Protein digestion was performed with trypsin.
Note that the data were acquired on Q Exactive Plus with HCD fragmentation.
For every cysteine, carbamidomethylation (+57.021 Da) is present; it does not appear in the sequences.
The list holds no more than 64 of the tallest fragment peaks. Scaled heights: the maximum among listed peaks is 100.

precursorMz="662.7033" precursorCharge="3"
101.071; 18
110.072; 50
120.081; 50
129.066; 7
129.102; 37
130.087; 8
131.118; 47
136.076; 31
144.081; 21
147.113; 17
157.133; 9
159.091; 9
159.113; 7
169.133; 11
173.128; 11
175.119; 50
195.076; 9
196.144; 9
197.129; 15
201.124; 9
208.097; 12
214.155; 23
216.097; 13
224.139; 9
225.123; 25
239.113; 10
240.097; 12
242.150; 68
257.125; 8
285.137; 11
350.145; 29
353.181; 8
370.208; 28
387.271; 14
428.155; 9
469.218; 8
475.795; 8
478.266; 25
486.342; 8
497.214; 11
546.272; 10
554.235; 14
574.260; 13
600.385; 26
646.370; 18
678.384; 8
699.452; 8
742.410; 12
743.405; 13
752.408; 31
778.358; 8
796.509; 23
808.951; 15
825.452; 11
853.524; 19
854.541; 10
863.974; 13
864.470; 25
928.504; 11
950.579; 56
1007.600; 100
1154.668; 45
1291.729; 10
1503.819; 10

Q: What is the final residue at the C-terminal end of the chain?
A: R = arginine.

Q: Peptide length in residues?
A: Residues: 18.

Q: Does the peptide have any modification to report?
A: Negative.

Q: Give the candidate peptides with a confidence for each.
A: IQQLPDHFGPGPVNVVLR
Assignment confidence: very high

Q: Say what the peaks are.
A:
imm(Q): 101.07
imm(H): 110.07
imm(F): 120.08
PV-CO internal: 169.13
y_1: 175.12
PV internal: 197.13
a_2: 214.16
b_2-H2O: 224.14
b_2-NH3: 225.12
b_2: 242.15
QQ internal: 257.13
HF internal: 285.14
PDH internal: 350.15
b_3-NH3: 353.18
b_3: 370.21
y_3: 387.27
y_9 2+: 475.80
y_4: 486.34
PDHF internal: 497.21
PDHFG internal: 554.24
y_5: 600.39
y_12 2+: 646.37
y_6: 699.45
y_14-H2O 2+: 743.41
y_14 2+: 752.41
y_7: 796.51
y_15 2+: 808.95
y_8: 853.52
y_16-H2O 2+: 863.97
y_16-NH3 2+: 864.47
y_17-NH3 2+: 928.50
y_9: 950.58
y_10: 1007.60
y_11: 1154.67
y_12: 1291.73
y_14: 1503.82

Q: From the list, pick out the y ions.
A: y1, y3, y4, y5, y6, y7, y8, y9, y10, y11, y12, y14 and y15.